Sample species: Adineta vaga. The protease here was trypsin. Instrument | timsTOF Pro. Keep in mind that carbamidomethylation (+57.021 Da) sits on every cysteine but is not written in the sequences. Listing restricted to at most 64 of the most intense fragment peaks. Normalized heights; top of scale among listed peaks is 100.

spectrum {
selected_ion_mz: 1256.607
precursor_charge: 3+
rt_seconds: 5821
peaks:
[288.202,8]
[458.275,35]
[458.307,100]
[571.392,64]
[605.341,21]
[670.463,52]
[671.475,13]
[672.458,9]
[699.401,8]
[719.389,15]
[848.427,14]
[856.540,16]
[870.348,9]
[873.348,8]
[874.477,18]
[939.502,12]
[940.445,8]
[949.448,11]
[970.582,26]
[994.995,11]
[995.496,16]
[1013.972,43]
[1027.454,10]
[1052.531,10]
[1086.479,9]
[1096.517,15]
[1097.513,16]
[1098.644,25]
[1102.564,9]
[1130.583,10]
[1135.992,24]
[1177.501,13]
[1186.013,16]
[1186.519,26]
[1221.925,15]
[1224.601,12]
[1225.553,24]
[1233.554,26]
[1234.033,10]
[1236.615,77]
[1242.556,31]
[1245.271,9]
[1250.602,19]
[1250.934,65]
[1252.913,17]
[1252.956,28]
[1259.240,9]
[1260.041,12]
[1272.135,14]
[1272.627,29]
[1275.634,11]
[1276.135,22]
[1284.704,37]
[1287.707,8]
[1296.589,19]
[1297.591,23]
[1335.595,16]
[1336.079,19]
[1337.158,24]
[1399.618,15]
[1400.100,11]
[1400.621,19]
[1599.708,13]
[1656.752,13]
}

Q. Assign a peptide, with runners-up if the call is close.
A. SGDYFYHLIEAPDGTLNCDTTLGEQNWVLGLLR - 0.99

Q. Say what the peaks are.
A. 288.202 (y(2)) | 458.307 (y(4)) | 571.392 (y(5)) | 605.341 (y(10)-H2O^2+) | 670.463 (y(6)) | 699.401 (y(12)^2+) | 856.540 (y(7)) | 870.348 (b(7)) | 970.582 (y(8)) | 994.995 (y(17)^2+) | 995.496 (y(17)^2+ isotope) | 1027.454 (b(18)^2+) | 1096.517 (b(9)) | 1097.513 (b(9) isotope) | 1098.644 (y(9)) | 1130.583 (y(20)^2+) | 1177.501 (b(21)-NH3^2+) | 1186.013 (b(21)^2+) | 1186.519 (b(21)^2+ isotope) | 1225.553 (b(10)) | 1233.554 (b(22)-H2O^2+) | 1234.033 (b(22)-NH3^2+) | 1236.615 (y(22)^2+) | 1242.556 (b(22)^2+) | 1250.602 (precursor-H2O^3+) | 1250.934 (precursor-NH3^3+) | 1272.135 (y(23)^2+) | 1272.627 (y(23)^2+ isotope) | 1284.704 (y(11)) | 1296.589 (b(11)) | 1297.591 (b(11) isotope) | 1335.595 (b(24)^2+) | 1399.618 (b(25)^2+)

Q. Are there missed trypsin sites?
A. Zero.